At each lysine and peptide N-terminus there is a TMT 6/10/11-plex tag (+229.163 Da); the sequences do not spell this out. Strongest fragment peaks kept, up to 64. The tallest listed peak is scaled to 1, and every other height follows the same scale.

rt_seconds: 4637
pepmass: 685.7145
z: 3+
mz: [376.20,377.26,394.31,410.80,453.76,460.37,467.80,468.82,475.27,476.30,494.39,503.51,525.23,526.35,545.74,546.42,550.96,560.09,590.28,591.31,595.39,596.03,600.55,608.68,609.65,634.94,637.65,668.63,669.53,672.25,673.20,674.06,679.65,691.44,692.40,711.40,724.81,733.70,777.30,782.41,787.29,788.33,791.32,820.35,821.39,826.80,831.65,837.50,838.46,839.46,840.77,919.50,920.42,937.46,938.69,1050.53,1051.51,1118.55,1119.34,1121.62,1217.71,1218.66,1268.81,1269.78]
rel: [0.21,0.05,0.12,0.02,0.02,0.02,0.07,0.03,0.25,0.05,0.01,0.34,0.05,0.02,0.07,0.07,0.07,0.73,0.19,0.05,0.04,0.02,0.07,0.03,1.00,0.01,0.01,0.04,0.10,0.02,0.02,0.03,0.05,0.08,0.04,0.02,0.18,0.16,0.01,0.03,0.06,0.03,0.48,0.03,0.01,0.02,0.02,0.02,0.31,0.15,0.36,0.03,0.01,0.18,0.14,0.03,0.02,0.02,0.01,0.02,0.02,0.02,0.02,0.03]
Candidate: GTHFN(+0.98)FAIVFTDVK (almost certain)
Formula: C92[13C]8H149N19[15N]2O25; Theoretical neutral mass: 2054.1243 Da; Precursor mass error: -1.3 ppm; Intensity explained: 83%; Backbone bonds with an ion: 10 of 13; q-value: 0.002; From protein: Histone deacetylase complex subunit SAP18 (SAP18, O00422)
Interpreted peaks: 376.20 y1, 377.26 y1 M+1, 394.31 b5^2+, 467.80 b6^2+, 475.27 y2, 476.30 y2 M+1, 503.51 b7^2+, 525.23 b3, 526.35 b3 M+1, 560.09 b8^2+, 590.28 y3, 591.31 y3 M+1, 609.65 b9^2+, 679.65 prec-H2O^3+, 691.44 y4, 724.81 b11-NH3^2+ or b11-H2O^2+, 733.70 b11^2+, 787.29 b5, 788.33 b5 M+1, 791.32 b12^2+, 820.35 y5-H2O, 821.39 y5-H2O M+1, 838.46 y5, 839.46 y5 M+1, 840.77 b13^2+, 919.50 y6-H2O, 920.42 y6-H2O M+1, 937.46 y6, 1050.53 y7, 1051.51 y7 M+1, 1118.55 b8, 1121.62 y8

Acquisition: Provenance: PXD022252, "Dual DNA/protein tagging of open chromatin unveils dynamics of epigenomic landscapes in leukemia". Species of origin: Homo sapiens. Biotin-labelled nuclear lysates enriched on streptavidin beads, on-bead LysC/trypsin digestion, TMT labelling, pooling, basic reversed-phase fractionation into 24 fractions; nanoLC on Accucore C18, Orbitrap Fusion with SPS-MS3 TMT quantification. Recorded for this sample: material: nuclear lysate; extract: streptavidin enrichment of biotin-tagged chromatin proteins. Proteins were subjected to digestion with trypsin. Fragmentation by CID; spectra measured on LTQ Orbitrap. Expect fragment mass errors of up to 0.5 m/z.